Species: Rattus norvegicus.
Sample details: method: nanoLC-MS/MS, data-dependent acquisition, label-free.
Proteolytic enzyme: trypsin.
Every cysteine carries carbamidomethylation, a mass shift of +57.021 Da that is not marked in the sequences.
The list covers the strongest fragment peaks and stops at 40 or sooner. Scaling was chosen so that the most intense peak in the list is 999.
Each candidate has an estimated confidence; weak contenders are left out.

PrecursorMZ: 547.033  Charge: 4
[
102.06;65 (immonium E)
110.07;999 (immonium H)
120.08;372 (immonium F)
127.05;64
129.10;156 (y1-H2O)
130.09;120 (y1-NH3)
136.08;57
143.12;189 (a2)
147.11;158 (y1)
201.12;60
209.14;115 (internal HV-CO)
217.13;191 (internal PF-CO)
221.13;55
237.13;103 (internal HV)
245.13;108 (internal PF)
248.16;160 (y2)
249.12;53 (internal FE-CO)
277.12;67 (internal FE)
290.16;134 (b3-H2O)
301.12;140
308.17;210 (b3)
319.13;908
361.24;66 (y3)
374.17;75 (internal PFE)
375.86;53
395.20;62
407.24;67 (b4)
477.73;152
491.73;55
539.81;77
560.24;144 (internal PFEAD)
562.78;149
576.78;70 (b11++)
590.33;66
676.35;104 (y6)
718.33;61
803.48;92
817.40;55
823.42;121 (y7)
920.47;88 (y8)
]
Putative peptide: GIHVVEHEGGHLPFEADITK, 0.90
Elemental formula: C98H149N27O30; Calculated monoisotopic mass: 2184.0964 Da; Matched intensity: 65%; Cleavages seen: 9 of 19; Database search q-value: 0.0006; Organism: Rattus norvegicus